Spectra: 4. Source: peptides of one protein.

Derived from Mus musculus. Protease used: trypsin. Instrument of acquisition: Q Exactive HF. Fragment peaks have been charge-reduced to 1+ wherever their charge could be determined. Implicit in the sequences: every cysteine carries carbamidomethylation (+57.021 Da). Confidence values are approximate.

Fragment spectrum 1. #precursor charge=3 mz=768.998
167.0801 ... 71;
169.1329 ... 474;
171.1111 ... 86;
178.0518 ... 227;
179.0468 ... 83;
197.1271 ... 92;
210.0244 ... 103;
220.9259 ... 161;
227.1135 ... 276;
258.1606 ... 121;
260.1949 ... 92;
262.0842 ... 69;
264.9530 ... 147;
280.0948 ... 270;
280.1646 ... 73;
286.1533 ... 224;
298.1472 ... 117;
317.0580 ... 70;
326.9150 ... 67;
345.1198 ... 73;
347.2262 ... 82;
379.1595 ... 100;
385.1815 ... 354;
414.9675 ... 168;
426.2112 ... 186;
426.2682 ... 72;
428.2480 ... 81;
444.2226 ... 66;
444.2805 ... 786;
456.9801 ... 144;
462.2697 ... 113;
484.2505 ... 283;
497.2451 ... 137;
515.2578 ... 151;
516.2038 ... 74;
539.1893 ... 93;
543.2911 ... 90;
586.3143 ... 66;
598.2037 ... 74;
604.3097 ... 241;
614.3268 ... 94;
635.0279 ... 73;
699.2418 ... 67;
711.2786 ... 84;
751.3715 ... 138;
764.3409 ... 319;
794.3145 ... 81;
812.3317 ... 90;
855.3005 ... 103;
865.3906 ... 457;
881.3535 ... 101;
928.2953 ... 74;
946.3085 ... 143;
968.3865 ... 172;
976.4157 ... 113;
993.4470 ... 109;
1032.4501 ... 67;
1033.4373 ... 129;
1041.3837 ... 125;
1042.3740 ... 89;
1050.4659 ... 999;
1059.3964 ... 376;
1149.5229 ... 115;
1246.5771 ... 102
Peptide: IGCDQHTSCPVGQTCCPSLK
Assignment confidence: high
Next best: none close
Annotated peaks: 169.1329 int(PV-28) | 171.1111 b2 | 197.1271 int(PV) | 260.1949 y2 | 262.0842 int(TC) | 345.1198 int(SCP) | 347.2262 y3 | 426.2682 y4-18 | 444.2805 y4 | 604.3097 y5 | 711.2786 b6 | 764.3409 y6 | 794.3145 b7-18 | 812.3317 b7 | 865.3906 y7 | 881.3535 b8-18 | 976.4157 y8-17 | 993.4470 y8 | 1032.4501 y9-18 | 1033.4373 y9-17 | 1041.3837 b9-18 | 1042.3740 b9-17 | 1050.4659 y9 | 1059.3964 b9 | 1149.5229 y10 | 1246.5771 y11

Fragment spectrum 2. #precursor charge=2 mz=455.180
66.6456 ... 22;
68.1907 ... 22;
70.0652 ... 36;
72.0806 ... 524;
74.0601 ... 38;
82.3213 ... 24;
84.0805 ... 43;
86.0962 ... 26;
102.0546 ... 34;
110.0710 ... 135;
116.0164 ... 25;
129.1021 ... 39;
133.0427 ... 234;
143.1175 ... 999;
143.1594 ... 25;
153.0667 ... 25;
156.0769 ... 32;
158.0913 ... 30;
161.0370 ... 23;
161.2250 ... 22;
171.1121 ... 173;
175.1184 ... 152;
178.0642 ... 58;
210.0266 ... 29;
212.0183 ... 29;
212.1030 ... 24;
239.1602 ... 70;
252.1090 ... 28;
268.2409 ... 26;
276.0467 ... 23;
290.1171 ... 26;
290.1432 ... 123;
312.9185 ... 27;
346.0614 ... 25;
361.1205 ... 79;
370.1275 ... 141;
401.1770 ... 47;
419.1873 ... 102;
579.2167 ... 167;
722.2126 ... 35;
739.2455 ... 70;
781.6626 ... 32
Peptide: AVCCEDR
Assignment confidence: high
Next best: none close
Annotated peaks: 72.0806 immonium V | 102.0546 immonium E | 133.0427 immonium C(cam) | 143.1175 a2 | 158.0913 y1-17 | 171.1121 b2 | 175.1184 y1 | 290.1432 y2 | 361.1205 y5-18^2 | 370.1275 y5^2 | 401.1770 y3-18 | 419.1873 y3 | 579.2167 y4 | 739.2455 y5

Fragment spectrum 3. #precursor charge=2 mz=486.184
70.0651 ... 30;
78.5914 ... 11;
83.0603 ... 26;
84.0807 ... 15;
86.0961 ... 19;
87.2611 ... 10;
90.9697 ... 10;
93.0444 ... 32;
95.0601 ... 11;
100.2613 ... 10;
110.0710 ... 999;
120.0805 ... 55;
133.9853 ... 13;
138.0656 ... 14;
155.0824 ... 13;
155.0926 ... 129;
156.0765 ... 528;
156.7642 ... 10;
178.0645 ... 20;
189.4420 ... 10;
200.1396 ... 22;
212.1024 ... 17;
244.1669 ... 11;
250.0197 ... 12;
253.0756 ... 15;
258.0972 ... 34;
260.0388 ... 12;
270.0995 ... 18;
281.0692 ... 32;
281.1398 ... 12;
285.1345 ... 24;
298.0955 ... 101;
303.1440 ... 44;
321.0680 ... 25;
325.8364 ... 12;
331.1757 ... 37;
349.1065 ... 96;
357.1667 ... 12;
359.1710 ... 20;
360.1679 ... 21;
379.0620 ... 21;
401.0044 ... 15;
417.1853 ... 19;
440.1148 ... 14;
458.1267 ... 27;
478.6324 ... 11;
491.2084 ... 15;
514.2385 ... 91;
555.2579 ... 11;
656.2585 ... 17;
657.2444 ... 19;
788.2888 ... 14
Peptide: HCCPGGFH
Assignment confidence: high
Next best: none close
Annotated peaks: 70.0651 immonium P | 110.0710 immonium H | 120.0805 immonium F | 138.0656 y1-18 | 155.0824 int(PG) | 156.0765 y1 | 212.1024 int(PGG) | 270.0995 a2 | 285.1345 y2-18 | 298.0955 b2 | 303.1440 y2 | 321.0680 int(CC) | 359.1710 int(PGGF) | 360.1679 y3 | 417.1853 y4 | 440.1148 b3-18 | 458.1267 b3 | 514.2385 y5

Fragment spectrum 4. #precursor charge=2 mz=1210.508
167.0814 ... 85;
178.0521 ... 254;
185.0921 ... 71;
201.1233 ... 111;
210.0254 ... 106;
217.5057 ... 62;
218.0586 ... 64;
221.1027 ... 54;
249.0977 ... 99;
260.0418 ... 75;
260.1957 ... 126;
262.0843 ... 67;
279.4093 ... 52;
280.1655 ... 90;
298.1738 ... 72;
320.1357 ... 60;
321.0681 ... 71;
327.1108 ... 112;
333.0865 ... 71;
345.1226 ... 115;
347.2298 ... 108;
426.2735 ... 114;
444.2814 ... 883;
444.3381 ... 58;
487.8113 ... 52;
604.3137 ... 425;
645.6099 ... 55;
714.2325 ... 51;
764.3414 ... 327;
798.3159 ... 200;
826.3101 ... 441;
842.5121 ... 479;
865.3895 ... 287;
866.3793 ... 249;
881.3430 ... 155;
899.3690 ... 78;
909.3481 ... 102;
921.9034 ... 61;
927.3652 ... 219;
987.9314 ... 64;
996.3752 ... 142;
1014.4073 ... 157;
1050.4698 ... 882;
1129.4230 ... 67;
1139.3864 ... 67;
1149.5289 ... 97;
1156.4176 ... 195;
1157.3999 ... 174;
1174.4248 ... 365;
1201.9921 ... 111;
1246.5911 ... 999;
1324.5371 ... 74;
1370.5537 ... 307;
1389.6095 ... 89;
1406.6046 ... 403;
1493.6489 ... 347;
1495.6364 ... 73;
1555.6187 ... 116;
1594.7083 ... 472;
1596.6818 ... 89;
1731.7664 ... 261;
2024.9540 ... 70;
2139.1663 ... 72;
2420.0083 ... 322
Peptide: DIGCDQHTSCPVGQTCCPSLK
Assignment confidence: high
Next best: none close
Annotated peaks: 167.0814 int(PS-18) | 185.0921 int(PS) | 201.1233 a2 | 218.0586 int(GC) | 260.1957 y2 | 262.0843 int(TC) | 280.1655 int(PSL-18) | 298.1738 int(PSL) | 321.0681 int(CC) | 327.1108 int(SCP-18) | 333.0865 int(GCD) | 345.1226 int(SCP) | 347.2298 y3 | 426.2735 y4-18 | 444.2814 y4 | 604.3137 y5 | 764.3414 y6 | 798.3159 a7 | 826.3101 b7 | 865.3895 y7 | 866.3793 y15^2 | 899.3690 a8 | 909.3481 b8-18 | 921.9034 y16-17^2 | 927.3652 b8 | 987.9314 y17^2 | 996.3752 b9-18 | 1014.4073 b9 | 1050.4698 y9 | 1149.5289 y10 | 1156.4176 b10-18 | 1157.3999 b10-17 | 1174.4248 b10 | 1201.9921 prec-17^2 | 1246.5911 y11 | 1370.5537 b12 | 1389.6095 y12-17 | 1406.6046 y12 | 1493.6489 y13 | 1555.6187 b14 | 1594.7083 y14 | 1731.7664 y15 | 2420.0083 prec

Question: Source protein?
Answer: Progranulin (Grn, P28798).

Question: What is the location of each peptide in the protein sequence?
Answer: DIGCDQHTSCPVGQTCCPSLK (439-459), IGCDQHTSCPVGQTCCPSLK (440-459), AVCCEDR (470-476), HCCPGGFH (553-560).

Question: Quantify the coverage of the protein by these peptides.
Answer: The covered part amounts to 36 of 589 residues (6%).